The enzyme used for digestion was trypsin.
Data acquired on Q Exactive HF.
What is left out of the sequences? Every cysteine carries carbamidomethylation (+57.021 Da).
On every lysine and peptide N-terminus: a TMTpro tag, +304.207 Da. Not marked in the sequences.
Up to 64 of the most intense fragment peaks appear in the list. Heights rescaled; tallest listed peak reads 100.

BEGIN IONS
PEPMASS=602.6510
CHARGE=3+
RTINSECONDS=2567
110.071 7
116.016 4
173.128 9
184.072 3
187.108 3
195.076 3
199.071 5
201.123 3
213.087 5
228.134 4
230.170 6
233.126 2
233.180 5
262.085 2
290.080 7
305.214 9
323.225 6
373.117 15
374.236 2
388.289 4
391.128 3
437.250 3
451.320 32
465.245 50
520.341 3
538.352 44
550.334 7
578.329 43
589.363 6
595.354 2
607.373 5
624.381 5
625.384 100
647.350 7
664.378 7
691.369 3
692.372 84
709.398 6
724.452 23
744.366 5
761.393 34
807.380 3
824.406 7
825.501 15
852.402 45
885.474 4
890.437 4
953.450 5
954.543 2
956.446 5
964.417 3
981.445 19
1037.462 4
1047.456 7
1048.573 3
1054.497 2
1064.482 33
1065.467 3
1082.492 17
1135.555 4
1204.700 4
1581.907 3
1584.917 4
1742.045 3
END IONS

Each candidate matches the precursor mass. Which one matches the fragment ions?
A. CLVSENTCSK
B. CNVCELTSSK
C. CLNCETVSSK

Option C. Totals of matched b and y ions: 4 for A, 4 for B and 12 for C.

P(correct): 0.99
Ion assignments: 451.320 [y1+], 538.352 [y2+], 625.384 [y3+], 724.452 [y4+], 825.501 [y5+], 954.543 [y6+], 465.245 [b1+], 578.329 [b2+], 692.372 [b3+], 852.402 [b4+], 981.445 [b5+], 1082.492 [b6+], 520.341 [y2-H2O+], 607.373 [y3-H2O+], 964.417 [b5-NH3+], 1064.482 [b6-H2O+], 1065.467 [b6-NH3+], 437.250 [a1+], 550.334 [a2+], 664.378 [a3+], 824.406 [a4+], 953.450 [a5+], 1054.497 [a6+], 173.128 [internal-TV-CO], 187.108 [internal-VS], 201.123 [internal-TV], 228.134 [internal-LN], 262.085 [internal-CE-CO], 290.080 [internal-CE], 373.117 [internal-CET-H2O], 391.128 [internal-CET], 305.214 [whole tag]